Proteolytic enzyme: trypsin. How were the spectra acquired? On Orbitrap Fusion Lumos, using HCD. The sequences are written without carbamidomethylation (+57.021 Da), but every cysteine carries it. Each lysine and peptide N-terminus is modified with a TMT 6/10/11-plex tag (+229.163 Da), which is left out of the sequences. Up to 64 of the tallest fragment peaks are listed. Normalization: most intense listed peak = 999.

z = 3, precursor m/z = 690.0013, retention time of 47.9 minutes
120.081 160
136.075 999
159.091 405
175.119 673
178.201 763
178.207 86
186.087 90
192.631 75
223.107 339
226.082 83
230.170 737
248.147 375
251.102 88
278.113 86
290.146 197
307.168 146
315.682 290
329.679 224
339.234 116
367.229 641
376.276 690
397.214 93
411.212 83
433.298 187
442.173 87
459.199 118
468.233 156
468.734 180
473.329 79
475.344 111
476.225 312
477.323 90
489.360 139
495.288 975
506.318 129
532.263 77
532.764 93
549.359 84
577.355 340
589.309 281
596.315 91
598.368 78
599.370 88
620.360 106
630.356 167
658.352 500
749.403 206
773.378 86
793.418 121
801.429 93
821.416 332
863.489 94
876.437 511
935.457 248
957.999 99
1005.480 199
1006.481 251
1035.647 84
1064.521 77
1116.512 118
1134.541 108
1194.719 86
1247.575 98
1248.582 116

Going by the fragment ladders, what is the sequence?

The 3+ precursor ion, m/z 690.0013, has neutral mass 2066.982 Da.

In the y series, reading runs from the C-terminus and begins at water plus a proton (19.018):
y1 175.119: +156.101 = R
y2 290.146: +115.027 = D
y3 476.225: +186.079 = W
y4 589.309: +113.084 = L/I
y6 876.437: +287.128 = a gap that fits M + R, or T + W (order open)
y7 1005.480: +129.043 = E
y9 1247.575: +242.095 = a gap that fits N + Q (order open)
Subtracting the last y ion from MH+: 820.41 = residues left unassigned

Here is the b series, read from the N-terminus and starting from a proton (1.007):
b1 367.229: +366.222 = H with the terminal +229.16
b2 495.288: +128.059 = Q
b3 658.352: +163.064 = Y
b4 821.416: +163.064 = Y
b5 935.457: +114.041 = N

Between the cleavages of b 935.457 and y 1005.480, by the precursor mass: 128.06 = Q

Together the steps give HQYYNQE[287.128]LWDR, with each open stretch written as its mass. Mass does not tell L from I, so L stands for either.

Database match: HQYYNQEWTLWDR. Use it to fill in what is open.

287.128: WT, 287.127 by calculation
The whole peptide comes to 2066.980 Da, against 2066.982 measured.

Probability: 99%
Fragment assignments:
mz,ion
136.075,Imm-Y
159.091,Imm-W
175.119,y1
230.170,whole tag
248.147,b2(2+)
278.113,int YN
290.146,y2
329.679,b3(2+)
339.234,a1
367.229,b1
411.212,b4(2+)
459.199,y3-NH3
468.233,b5(2+)
468.734,b5(2+) 13C
476.225,y3
495.288,b2
532.263,b6(2+)
532.764,b6(2+) 13C
589.309,y4
630.356,a3
658.352,b3
793.418,a4
821.416,b4
876.437,y6
935.457,b5
1005.480,y7
1006.481,y7 13C
1116.512,y8-NH3
1247.575,y9
1248.582,y9 13C